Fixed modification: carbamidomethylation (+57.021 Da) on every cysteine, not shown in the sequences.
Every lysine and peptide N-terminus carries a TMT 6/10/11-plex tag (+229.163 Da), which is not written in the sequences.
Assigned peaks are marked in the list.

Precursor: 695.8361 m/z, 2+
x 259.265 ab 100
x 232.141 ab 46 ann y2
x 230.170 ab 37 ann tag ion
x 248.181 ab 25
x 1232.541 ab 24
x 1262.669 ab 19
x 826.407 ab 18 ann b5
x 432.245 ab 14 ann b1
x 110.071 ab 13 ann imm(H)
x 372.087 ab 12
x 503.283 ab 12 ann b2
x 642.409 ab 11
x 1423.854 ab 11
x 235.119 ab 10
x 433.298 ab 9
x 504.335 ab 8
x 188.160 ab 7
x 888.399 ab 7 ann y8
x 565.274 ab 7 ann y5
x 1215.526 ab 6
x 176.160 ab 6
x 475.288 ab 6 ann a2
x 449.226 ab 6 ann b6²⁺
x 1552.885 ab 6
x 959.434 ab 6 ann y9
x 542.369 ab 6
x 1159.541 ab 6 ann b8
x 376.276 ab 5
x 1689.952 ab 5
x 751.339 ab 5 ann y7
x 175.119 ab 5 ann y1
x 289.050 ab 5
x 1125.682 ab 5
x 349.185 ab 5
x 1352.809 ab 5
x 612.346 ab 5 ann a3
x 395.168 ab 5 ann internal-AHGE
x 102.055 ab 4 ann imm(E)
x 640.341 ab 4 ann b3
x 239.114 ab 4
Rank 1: W(+15.99)AHGEAFDGR
Match probability: 90%
Modifications: oxidation on W1 | Molecular formula: C59[13C]4H88N17[15N]O18 | Monoisotopic mass: 1389.6629 Da | Explained intensity: 41% | Bond coverage: 7 of 9 | From protein: Uncharacterized protein YjqC (yjqC, O34423) | Observed mass: 1389.658 Da | Order taken from the database: G4-E5, F7-D8

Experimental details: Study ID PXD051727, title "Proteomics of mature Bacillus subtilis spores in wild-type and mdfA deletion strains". Species of origin: Bacillus subtilis PY79. Sample details: strain: PY79; material: mature spores; extract: high pH reversed-phase peptide fraction; fraction: 3. Cleaved with trypsin. Data were collected on Orbitrap Fusion.